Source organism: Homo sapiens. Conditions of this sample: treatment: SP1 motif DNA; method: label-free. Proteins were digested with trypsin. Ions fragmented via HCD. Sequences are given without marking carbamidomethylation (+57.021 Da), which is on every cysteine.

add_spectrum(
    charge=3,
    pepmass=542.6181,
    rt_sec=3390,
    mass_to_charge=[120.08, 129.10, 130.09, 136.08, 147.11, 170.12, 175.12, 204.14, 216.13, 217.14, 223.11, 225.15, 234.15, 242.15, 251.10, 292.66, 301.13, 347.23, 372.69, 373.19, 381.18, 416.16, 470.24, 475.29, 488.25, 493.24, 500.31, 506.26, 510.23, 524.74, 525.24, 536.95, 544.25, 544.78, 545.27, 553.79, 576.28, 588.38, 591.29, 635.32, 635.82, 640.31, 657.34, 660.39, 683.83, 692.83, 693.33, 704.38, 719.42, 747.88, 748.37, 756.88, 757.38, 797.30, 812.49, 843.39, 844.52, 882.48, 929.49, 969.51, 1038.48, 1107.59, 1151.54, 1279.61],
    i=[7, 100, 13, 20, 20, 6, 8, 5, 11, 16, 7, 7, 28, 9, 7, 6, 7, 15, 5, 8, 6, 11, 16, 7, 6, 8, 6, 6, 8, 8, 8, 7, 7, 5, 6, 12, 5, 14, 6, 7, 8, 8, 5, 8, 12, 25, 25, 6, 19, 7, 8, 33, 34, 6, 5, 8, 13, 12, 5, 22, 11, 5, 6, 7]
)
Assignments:
- y1 +K, 147.11
- y2 +S, 234.15
- y3 +I, 347.23
- y4 +Q, 475.29
- y5 +L, 588.38
- y6 +M, 719.42
- y7 +Y, 882.48
- y8 +S, 969.51
- y9²⁺ +H, 553.79
- y10²⁺ +Y, 635.32
- y11²⁺ +D, 692.83
- y12²⁺ +K, 756.88
- b5, 657.34
- b6²⁺ +S, 372.69
- b8 +YM, 1038.48
- b9²⁺ +L, 576.28
- b10 +Q, 1279.61
- b10²⁺, 640.31
- y1-H2O, 129.10
- y1-NH3, 130.09
- y2-H2O, 216.13
- y9-H2O²⁺, 544.78
- y9-NH3²⁺, 545.27
- y11-H2O²⁺, 683.83
- y12-H2O²⁺, 747.88
- y12-NH3²⁺, 748.37
- p-NH3³⁺, 536.95
- internal SY-CO, 223.11
- internal LQ, 242.15
- internal SY, 251.10
- internal YH, 301.13
- internal MLQ, 373.19
- internal DYH, 416.16
- internal KDYH, 544.25
- imm. Y, 136.08
- y10²⁺ iso1, 635.82
- y11²⁺ iso1, 693.33
- y12²⁺ iso1, 757.38
Potential peptides:
1. IKDYHSYMLQISK, 99%
Elemental formula: C74H116N18O21S
Precursor mass error: +2.6 ppm
Share of listed intensity explained: 74%
Bonds covered: 12 of 12
Species: Homo sapiens
Precursor neutral mass: 1624.832 Da